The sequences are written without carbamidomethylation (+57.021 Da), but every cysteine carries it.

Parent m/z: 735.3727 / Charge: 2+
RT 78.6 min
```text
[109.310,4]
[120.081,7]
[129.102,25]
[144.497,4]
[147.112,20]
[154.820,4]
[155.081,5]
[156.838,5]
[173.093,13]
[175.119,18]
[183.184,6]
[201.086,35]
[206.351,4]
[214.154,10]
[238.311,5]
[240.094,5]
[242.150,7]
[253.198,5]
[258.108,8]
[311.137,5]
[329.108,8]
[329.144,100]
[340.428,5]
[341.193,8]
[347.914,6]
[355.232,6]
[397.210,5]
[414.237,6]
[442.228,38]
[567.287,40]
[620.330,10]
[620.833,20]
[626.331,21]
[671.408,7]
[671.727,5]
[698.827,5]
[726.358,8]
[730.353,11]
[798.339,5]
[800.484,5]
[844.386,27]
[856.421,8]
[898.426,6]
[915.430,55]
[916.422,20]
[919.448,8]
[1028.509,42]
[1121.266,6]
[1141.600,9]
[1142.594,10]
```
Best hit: AEQIIANYPEGHK - 99%
Modified residues: none; Molecular formula: C65H100N18O21; Calculated monoisotopic mass: 1468.7310 Da; Intensity explained: 71%; Bond coverage: 9 of 12; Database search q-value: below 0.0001; Neutral mass: 1468.731 Da
Peak annotations:
* 129.102 = y1-H2O
* 147.112 = y1
* 173.093 = a2
* 201.086 = b2
* 214.154 = internal-QI-CO
* 242.150 = internal-QI
* 258.108 = internal-EQ
* 311.137 = b3-H2O
* 329.144 = b3
* 341.193 = y3
* 355.232 = internal-QII
* 414.237 = a4
* 442.228 = b4
* 567.287 = y5
* 626.331 = y11-H2O^2
* 726.358 = precursor-H2O^2
* 730.353 = y6
* 844.386 = y7
* 915.430 = y8
* 1028.509 = y9
* 1141.600 = y10
* 1142.594 = y10 13C

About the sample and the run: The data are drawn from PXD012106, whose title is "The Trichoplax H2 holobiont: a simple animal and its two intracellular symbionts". This one is from Trichoplax sp. H2. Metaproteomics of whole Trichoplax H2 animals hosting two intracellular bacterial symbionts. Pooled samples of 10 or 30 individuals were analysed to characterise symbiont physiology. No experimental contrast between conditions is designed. Recorded for this sample: material: whole animals. Enzyme: trypsin. Precursors were fragmented using HCD; instrument: Q Exactive.